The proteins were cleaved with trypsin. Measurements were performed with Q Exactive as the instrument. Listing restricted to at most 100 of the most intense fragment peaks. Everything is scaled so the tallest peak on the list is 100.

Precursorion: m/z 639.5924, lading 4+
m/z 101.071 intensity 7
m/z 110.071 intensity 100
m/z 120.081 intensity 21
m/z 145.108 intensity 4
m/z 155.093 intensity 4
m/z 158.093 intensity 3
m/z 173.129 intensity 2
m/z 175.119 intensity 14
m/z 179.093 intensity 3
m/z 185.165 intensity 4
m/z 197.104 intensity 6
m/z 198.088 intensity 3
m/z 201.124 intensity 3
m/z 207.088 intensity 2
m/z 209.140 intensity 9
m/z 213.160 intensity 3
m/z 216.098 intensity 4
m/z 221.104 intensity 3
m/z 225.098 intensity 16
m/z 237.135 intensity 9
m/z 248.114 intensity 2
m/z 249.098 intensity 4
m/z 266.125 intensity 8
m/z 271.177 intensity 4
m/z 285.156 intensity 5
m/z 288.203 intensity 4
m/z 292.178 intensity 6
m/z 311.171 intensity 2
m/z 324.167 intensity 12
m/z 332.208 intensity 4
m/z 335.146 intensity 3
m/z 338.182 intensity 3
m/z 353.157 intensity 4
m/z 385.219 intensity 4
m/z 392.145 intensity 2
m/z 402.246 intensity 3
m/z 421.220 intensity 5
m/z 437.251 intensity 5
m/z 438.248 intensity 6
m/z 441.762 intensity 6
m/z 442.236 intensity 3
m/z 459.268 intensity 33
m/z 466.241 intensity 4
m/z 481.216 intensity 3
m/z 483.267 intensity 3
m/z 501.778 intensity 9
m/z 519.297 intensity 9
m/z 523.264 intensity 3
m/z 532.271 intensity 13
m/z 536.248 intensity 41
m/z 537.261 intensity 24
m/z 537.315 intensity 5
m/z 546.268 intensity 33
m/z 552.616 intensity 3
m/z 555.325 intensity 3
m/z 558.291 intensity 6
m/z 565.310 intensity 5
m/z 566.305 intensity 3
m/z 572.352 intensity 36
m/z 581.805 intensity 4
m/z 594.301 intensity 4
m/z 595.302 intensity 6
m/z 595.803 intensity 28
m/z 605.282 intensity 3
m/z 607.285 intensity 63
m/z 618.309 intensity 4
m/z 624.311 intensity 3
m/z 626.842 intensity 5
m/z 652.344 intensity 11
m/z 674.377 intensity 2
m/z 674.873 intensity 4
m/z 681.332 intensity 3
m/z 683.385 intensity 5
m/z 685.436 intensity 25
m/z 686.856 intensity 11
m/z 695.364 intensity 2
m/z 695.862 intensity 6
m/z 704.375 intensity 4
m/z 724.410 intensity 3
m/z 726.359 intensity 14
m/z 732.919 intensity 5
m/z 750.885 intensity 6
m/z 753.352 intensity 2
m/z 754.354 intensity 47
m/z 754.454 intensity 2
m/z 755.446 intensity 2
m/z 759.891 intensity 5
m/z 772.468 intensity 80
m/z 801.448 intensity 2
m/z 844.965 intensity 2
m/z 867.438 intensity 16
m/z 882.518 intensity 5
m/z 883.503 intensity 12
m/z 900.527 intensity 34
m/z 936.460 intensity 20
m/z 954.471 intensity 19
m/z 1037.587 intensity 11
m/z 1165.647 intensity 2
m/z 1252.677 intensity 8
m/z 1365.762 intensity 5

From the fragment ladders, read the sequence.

The uncharged mass of the precursor at m/z 639.5924 (4+) is 2554.340 Da.

y ladder (C-terminus first), start = water + proton (19.018):
y1 175.119: +156.101 = R
y2 288.203: +113.084 = L/I
y3 402.246: +114.043 = N
y4 459.268: +57.022 = G
y5 572.352: +113.084 = L/I
y6 685.436: +113.084 = L/I
y7 772.468: +87.032 = S
y8 900.527: +128.059 = Q
y9 1037.587: +137.060 = H
y10 1165.647: +128.060 = Q
y11 1252.677: +87.030 = S
y12 1365.762: +113.085 = L/I
How far from the last y ion to MH+? 1189.59 = an unresolved gap

b series, read from the N-terminus, beginning at a proton (1.007):
b1 292.178: +291.171 = F with the terminal +144.10
b2 421.220: +129.042 = E
b3 536.248: +115.028 = tentatively D
b4 607.285: +71.037 = A
b5 754.354: +147.069 = F
b6 867.438: +113.084 = L/I
b7 954.471: +87.033 = S

Between the cleavages of b 954.471 and y 1365.762, by the precursor mass: 236.12 = a mass that would fit H + V

Partial sequence: [iTRAQ4plex]-FE[115.028 Da]AFLS[236.12 Da]LSQHQSLLGNLR. I and L are not distinguished.

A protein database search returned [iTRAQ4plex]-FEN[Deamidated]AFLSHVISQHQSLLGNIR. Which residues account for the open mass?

The gap of 115.028 is N[Deamidated], calculated 115.027.
The gap of 236.12 is HV, calculated 236.127.
Total: 2554.341 Da calculated, 2554.340 Da from the precursor.

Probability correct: 99%
Peak identities: {"Q immonium": 101.071, "H immonium": 110.071, "F immonium": 120.081, "whole tag": 145.108, "y1-NH3": 158.093, "int. LS-CO": 173.129, "y1": 175.119, "int. VI-CO": 185.165, "int. SH-CO": 197.104, "int. SQ-H2O": 198.088, "int. LS": 201.124, "int. SH-H2O": 207.088, "int. HV-CO": 209.140, "int. VI": 213.160, "int. SQ": 216.098, "int. SH": 225.098, "int. HV": 237.135, "int. QH": 266.125, "y2-NH3": 271.177, "int. LGN": 285.156, "y2": 288.203, "b1": 292.178, "int. SHV": 324.167, "int. SQH-H2O": 335.146, "int. LSH": 338.182, "int. SQH": 353.157, "y3-NH3": 385.219, "y3": 402.246, "b2": 421.220, "int. LSHV": 437.251, "y8-H2O^2": 441.762, "y4": 459.268, "int. ISQH": 466.241, "int. SQHQ": 481.216, "y9^2": 519.297, "b3": 536.248, "b8-H2O^2": 537.261, "b8^2": 546.268, "b13^3": 552.616, "y5-NH3": 555.325, "y5": 572.352, "b14^3": 595.302, "b9^2": 595.803, "b4": 607.285, "b15^3": 624.311, "y11^2": 626.842, "b10^2": 652.344, "y12-H2O^2": 674.377, "y12-NH3^2": 674.873, "y12^2": 683.385, "y6": 685.436, "b11-H2O^2": 686.856, "b11^2": 695.862, "y13-NH3^2": 724.410, "a5": 726.359, "y13^2": 732.919, "b12-H2O^2": 750.885, "b5": 754.354, "y7-H2O": 754.454, "y7-NH3": 755.446, "b12^2": 759.891, "y7": 772.468, "y14^2": 801.448, "y15^2": 844.965, "b6": 867.438, "y8-H2O": 882.518, "y8-NH3": 883.503, "y8": 900.527, "b7-H2O": 936.460, "b7": 954.471, "y9": 1037.587, "y10": 1165.647, "y11": 1252.677, "y12": 1365.762}